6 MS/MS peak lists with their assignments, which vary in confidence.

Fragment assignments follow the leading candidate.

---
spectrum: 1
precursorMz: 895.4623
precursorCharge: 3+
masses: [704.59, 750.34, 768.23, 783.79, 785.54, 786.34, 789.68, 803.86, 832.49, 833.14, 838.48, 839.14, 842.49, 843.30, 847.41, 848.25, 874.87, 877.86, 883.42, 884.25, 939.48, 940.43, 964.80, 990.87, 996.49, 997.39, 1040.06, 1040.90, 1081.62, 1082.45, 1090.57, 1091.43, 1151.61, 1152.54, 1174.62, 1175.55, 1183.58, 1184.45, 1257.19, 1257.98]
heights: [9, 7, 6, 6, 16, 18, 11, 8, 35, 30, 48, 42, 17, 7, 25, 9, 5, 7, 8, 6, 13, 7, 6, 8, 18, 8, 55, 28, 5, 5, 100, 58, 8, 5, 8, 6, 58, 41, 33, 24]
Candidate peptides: unassigned

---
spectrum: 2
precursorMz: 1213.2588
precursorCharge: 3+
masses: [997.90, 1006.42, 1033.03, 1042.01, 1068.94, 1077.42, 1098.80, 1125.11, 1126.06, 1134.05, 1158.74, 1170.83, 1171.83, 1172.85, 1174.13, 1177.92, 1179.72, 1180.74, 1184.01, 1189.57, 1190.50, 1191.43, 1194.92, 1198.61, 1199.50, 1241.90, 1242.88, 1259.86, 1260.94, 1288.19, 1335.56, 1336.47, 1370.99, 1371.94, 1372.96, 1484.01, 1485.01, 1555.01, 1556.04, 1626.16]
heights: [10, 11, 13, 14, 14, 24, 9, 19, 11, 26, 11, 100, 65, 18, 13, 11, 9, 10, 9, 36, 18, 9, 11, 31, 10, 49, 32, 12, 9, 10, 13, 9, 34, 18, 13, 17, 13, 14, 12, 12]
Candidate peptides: not identified

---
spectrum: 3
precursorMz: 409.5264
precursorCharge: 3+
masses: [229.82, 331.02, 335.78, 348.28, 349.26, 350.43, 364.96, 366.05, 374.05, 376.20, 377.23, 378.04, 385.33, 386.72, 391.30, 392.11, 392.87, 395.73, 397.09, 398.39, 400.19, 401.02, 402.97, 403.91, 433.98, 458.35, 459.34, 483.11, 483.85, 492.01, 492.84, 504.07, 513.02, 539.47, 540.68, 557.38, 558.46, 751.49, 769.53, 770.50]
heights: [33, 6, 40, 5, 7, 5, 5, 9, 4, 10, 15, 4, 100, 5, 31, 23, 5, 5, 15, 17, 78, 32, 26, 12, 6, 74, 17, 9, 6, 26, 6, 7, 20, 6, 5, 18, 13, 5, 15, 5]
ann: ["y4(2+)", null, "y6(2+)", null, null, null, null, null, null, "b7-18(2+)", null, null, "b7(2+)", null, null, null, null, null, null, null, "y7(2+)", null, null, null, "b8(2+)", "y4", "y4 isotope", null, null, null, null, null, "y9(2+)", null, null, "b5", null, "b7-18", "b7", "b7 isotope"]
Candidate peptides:
- SDKPEPDPEGR, 0.90

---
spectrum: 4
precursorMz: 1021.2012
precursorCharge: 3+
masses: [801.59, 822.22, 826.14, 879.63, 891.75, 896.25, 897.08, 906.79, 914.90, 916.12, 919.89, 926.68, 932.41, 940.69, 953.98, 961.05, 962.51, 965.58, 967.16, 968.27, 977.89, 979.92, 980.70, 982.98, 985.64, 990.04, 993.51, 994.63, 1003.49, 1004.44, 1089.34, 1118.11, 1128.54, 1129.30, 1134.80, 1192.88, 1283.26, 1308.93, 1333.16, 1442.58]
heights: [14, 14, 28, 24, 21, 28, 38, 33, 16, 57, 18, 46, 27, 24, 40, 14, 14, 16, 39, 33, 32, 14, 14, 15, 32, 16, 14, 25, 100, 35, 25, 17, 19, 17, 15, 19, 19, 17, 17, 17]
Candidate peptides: no confident match

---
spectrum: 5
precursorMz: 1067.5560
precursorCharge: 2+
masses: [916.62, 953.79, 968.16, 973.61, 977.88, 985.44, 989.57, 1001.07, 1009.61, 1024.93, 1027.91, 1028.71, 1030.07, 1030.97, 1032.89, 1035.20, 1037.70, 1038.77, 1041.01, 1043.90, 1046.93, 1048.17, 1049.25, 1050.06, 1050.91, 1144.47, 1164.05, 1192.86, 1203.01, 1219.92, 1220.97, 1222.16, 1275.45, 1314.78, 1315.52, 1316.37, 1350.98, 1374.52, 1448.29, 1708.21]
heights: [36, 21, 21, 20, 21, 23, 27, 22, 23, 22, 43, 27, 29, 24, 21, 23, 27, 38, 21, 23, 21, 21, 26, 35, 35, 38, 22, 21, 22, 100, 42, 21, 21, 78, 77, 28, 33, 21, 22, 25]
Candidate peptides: none found

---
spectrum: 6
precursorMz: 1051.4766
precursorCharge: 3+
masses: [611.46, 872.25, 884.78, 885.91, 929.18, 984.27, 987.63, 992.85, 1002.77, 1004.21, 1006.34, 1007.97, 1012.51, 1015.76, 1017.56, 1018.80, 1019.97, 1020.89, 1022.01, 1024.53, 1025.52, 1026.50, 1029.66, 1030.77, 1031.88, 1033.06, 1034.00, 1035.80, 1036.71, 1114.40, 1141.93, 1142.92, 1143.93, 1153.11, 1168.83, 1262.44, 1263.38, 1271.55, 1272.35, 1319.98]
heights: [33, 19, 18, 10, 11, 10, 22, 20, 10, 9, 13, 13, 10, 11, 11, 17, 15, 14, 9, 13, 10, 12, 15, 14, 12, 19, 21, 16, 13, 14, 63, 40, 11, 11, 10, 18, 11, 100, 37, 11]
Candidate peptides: unknown

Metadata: Sampled organism(s): Selaginella moellendorffii. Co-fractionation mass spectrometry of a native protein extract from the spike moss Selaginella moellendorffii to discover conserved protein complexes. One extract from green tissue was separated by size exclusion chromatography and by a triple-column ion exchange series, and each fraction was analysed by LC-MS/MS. The peptides result from digestion with trypsin. Instrument for these spectra: Orbitrap Fusion Lumos. Low-resolution MS/MS; allow 0.5 m/z on fragment masses.